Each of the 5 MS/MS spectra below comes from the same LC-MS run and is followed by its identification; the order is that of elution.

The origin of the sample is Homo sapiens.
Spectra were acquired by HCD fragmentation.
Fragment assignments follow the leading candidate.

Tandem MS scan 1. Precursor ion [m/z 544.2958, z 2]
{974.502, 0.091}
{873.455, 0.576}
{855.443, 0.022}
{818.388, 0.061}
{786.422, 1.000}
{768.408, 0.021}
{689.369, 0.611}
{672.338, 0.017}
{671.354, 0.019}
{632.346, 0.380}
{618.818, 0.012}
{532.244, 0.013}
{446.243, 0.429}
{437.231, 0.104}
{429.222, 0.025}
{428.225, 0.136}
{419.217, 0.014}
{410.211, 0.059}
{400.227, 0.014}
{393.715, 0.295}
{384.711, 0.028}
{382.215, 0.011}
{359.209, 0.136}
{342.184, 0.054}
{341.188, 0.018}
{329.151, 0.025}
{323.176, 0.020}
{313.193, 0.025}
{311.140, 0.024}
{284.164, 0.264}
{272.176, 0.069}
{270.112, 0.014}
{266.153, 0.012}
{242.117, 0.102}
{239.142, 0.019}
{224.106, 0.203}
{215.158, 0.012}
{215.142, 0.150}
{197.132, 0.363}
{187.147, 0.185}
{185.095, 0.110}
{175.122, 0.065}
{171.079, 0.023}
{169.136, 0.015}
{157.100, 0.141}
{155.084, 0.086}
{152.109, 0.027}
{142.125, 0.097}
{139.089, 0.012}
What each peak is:
175.122 → y1
359.209 → y3
446.243 → y4
632.346 → y6
689.369 → y7
786.422 → y8
393.715 → y8(2+)
873.455 → y9
437.231 → y9(2+)
974.502 → y10
215.142 → b2
342.184 → y3-NH3
671.354 → y7-H2O
672.338 → y7-NH3
768.408 → y8-H2O
384.711 → y8-H2O(2+)
855.443 → y9-H2O
197.132 → b2-H2O
284.164 → b3-H2O
187.147 → a2
155.084 → PG internal
157.100 → SP-CO internal
185.095 → SP internal
224.106 → SPG-H2O internal
242.117 → SPG internal
329.151 → SPGS internal
341.188 → PGSV internal
Sequences that fit: {"LTSPGSVSPSR": "very high, 99%"}
Calculated mass: 1086.5669 Da
Backbone bonds with an ion: 8 of 10
Source protein: Dematin (DMTN, Q08495)

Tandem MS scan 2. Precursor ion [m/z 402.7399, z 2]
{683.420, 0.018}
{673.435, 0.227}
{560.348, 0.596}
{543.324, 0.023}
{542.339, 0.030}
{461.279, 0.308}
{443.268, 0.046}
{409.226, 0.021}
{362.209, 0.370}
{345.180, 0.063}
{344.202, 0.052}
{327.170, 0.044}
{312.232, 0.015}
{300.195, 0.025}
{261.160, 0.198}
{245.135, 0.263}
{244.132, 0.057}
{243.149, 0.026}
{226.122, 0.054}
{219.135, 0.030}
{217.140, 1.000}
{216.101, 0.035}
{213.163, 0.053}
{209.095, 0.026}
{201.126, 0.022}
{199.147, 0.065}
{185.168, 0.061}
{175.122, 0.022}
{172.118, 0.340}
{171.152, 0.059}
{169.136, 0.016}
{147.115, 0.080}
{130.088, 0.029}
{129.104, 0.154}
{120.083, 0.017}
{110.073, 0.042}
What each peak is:
147.115 → y1
261.160 → y2
362.209 → y3
461.279 → y4
560.348 → y5
673.435 → y6
245.135 → b2
344.202 → b3
129.104 → y1-H2O
130.088 → y1-NH3
243.149 → y2-H2O
244.132 → y2-NH3
345.180 → y3-NH3
443.268 → y4-H2O
542.339 → y5-H2O
543.324 → y5-NH3
217.140 → a2
171.152 → VV-CO internal
185.168 → LV-CO internal
199.147 → VV internal
201.126 → VT internal
213.163 → LV internal
216.101 → TN internal
300.195 → VVT internal
312.232 → LVV internal
Sequences that fit: {"MLVVTNK": "very high, 99%"}
Calculated mass: 803.4575 Da
Backbone bonds with an ion: 6 of 6
Source protein: Dematin (DMTN, Q08495)

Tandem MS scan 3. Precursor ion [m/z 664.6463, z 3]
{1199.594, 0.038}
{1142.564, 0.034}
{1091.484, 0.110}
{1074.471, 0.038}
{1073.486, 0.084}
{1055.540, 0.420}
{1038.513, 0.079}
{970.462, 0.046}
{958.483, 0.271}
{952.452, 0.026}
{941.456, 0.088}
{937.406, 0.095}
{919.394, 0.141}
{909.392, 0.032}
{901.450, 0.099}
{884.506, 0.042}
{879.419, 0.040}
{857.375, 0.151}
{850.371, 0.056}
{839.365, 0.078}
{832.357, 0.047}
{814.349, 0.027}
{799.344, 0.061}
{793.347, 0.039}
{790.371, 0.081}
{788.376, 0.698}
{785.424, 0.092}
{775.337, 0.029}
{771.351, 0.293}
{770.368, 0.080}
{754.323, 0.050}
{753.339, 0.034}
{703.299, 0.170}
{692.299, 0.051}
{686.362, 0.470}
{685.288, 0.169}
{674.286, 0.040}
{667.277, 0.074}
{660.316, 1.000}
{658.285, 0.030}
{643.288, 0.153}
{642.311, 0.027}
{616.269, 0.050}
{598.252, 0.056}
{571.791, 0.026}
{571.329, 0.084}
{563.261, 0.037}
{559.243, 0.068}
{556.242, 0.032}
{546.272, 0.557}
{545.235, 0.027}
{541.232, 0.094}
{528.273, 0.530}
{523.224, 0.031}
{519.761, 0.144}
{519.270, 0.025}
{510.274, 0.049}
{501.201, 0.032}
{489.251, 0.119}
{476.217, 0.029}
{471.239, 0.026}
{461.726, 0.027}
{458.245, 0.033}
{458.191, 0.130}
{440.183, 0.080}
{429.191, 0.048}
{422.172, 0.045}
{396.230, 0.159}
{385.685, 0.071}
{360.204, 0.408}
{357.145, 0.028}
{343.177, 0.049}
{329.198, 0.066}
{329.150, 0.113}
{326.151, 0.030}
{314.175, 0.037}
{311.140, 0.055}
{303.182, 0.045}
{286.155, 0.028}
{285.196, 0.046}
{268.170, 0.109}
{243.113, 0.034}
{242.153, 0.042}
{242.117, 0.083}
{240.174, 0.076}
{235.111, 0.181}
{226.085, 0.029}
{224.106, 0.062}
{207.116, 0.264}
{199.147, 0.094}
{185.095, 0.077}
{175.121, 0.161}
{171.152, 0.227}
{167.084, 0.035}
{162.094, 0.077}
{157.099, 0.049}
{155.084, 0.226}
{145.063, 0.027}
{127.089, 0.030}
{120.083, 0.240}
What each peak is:
175.121 → y1
303.182 → y2
360.204 → y3
489.251 → y4
546.272 → y5
660.316 → y6
788.376 → y7
958.483 → y9
1055.540 → y10
528.273 → y10(2+)
1142.564 → y11
571.791 → y11(2+)
1199.594 → y12
879.419 → y18(2+)
235.111 → b2
476.217 → b5
692.299 → b7
793.347 → b8
850.371 → b9
937.406 → b10
1091.484 → b12
286.155 → y2-NH3
343.177 → y3-NH3
471.239 → y4-H2O
643.288 → y6-NH3
770.368 → y7-H2O
771.351 → y7-NH3
385.685 → y7-H2O(2+)
941.456 → y9-NH3
1038.513 → y10-NH3
519.270 → y10-H2O(2+)
519.761 → y10-NH3(2+)
642.311 → y13-NH3(2+)
674.286 → b7-H2O
775.337 → b8-H2O
832.357 → b9-H2O
919.394 → b10-H2O
207.116 → a2
127.089 → PG-CO internal
145.063 → SG internal
155.084 → PG internal
157.099 → SP-CO internal
167.084 → SP-H2O internal
185.095 → SP internal
224.106 → PSG-H2O internal
242.117 → PSG internal
242.153 → LQ internal
243.113 → QN internal
268.170 → PGL internal
329.150 → SPSG internal
396.230 → PGLQ internal
510.274 → PGLQN internal
559.243 → PSGSET internal
120.083 → imm F
Sequences that fit: {"FSPSGSETGSPGLQNGEGQR": "very high, 99%"}
Calculated mass: 1990.8981 Da
Backbone bonds with an ion: 15 of 19
Source protein: Dematin (DMTN, Q08495)

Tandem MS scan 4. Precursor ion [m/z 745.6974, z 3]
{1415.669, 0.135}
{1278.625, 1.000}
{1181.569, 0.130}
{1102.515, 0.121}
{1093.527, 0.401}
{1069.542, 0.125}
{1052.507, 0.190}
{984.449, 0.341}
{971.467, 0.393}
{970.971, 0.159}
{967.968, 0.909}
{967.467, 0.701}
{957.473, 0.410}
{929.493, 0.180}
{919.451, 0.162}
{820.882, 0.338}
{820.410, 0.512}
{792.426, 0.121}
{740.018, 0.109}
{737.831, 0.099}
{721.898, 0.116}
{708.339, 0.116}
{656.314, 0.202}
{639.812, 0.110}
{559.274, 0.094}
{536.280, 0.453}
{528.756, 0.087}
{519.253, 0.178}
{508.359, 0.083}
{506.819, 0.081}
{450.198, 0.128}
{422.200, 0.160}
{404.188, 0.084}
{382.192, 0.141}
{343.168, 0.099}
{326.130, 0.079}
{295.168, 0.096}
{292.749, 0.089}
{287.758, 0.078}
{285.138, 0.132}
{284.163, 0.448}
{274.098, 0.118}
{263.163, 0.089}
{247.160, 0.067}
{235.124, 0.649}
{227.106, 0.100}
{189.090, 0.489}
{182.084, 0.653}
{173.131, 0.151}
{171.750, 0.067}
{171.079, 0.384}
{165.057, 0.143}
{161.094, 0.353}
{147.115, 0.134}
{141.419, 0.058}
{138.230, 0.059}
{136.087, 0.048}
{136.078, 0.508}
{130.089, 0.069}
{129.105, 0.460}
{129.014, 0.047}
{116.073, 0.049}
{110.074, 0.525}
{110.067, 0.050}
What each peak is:
182.084 → y1
295.168 → y2
1052.507 → y9
1181.569 → y10
1278.625 → y11
639.812 → y11(2+)
1415.669 → y12
708.339 → y12(2+)
967.467 → y16(2+)
189.090 → b2
536.280 → b5
820.410 → b7
957.473 → b8
970.971 → b17(2+)
171.079 → b2-H2O
284.163 → b3-H2O
161.094 → a2
792.426 → a7
740.018 → p-NH3(3+)
227.106 → PE internal
235.124 → PH internal
285.138 → HF internal
382.192 → PHF internal
422.200 → HFH internal
519.253 → PHFH internal
656.314 → PHFHH internal
110.074 → imm H
136.078 → imm Y
967.968 → y16(2+) M+1
Sequences that fit: {"TSLPHFHHPETSRPDSNIY": "high, 90%"}
Calculated mass: 2234.0505 Da
Backbone bonds with an ion: 9 of 18
Source protein: Dematin (DMTN, Q08495)

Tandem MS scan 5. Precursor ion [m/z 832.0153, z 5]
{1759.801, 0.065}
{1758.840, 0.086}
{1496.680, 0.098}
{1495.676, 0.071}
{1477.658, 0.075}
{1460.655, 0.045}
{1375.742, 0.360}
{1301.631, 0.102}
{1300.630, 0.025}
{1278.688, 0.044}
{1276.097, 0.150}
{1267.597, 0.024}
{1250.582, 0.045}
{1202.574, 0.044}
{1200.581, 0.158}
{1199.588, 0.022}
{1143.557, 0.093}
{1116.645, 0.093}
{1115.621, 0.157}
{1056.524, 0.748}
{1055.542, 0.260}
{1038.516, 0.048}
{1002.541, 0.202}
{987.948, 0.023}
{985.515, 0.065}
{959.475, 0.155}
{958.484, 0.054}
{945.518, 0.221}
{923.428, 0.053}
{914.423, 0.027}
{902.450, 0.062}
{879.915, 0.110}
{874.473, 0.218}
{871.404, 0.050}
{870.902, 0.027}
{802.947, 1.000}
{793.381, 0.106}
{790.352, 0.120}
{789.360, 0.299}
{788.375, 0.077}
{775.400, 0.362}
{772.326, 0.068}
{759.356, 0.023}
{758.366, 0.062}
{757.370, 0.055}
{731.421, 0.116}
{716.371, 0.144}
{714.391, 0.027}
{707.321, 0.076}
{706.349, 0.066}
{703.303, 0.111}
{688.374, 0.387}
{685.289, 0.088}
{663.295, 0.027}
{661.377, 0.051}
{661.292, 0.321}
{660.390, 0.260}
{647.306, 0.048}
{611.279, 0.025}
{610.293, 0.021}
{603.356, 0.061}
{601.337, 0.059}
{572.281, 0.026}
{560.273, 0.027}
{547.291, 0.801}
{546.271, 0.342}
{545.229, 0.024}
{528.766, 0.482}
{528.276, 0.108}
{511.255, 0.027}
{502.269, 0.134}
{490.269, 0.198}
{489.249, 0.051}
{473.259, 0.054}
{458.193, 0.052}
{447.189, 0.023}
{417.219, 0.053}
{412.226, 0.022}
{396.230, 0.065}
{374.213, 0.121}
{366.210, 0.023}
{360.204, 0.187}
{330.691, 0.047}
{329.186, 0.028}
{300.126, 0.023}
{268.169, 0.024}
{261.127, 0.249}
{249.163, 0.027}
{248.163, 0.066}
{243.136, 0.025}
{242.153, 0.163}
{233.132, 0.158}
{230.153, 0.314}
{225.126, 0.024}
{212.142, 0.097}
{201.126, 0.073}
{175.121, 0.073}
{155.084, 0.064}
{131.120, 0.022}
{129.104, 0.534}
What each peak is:
175.121 → y1
360.204 → y3
489.249 → y4
546.271 → y5
661.292 → y6
789.360 → y7
902.450 → y8
959.475 → y9
1056.524 → y10
528.766 → y10(2+)
1143.557 → y11
572.281 → y11(2+)
1200.581 → y12
1301.631 → y13
759.356 → y15(2+)
879.915 → y18(2+)
923.428 → y19(2+)
1276.097 → y25(2+)
772.326 → y7-NH3
1038.516 → y10-H2O
707.321 → y14-NH3(2+)
870.902 → y18-H2O(2+)
871.404 → y18-NH3(2+)
914.423 → y19-H2O(2+)
987.948 → y20-H2O(2+)
1267.597 → y25-NH3(2+)
268.169 → PGL internal
329.186 → LQS internal
396.230 → PGLQ internal
458.193 → PSGSE internal
511.255 → PGLQN(deam) internal
Sequences that fit: {"KSSSLPAYGRTTLSRLQSTEFSPSGSETGSPGLQN(deam)GEGQR": "high, 90%"}
Calculated mass: 4155.0105 Da
Backbone bonds with an ion: 16 of 39
Source protein: Dematin (DMTN, Q08495)